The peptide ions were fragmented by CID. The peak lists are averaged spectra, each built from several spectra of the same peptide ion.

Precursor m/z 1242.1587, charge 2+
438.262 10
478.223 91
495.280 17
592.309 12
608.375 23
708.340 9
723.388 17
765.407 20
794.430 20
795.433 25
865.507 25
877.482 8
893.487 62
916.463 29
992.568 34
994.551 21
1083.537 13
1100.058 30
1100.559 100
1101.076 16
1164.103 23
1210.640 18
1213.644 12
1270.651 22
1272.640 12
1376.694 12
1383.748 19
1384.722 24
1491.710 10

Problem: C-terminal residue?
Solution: Lysine (K).

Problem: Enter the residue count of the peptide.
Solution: 23 residues long.

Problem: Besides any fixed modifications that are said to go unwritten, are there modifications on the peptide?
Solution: Yes, namely oxidation on M22.

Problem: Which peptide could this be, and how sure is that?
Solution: GVQPLLDAVVDYLPSPLDLPSM[Oxidation]K
Posterior probability: 99%

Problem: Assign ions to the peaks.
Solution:
m/z 1100.559: y(10)
m/z 478.223: y(4)
m/z 893.487: b(9)
m/z 992.568: b(10)
m/z 1100.058: y(20)^2
m/z 916.463: y(8)
m/z 865.507: a(9)
m/z 608.375: b(6)
m/z 1164.103: y(21)^2
m/z 1270.651: b(12)
m/z 794.430: b(8)
m/z 1383.748: b(13)
m/z 723.388: b(7)
m/z 495.280: b(5)
m/z 1083.537: y(10)-NH3
m/z 1376.694: y(12)
m/z 1213.644: y(11)
m/z 438.262: int VQPL
m/z 1491.710: y(13)

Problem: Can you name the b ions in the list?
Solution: b5, b6, b7, b8, b9, b10, b12 and b13.

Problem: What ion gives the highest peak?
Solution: At m/z 1100.559 the ion is y(10), which denotes the last 10 residues (PSPLDLPSMK), charge 1+.

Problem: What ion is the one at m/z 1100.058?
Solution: m/z 1100.058 corresponds to y(20)^2, i.e. the last 20 residues (PLLDAVVDYLPSPLDLPSMK), charge 2+.

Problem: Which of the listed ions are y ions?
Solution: y4, y8, y10, y11, y12, y13, y20 and y21.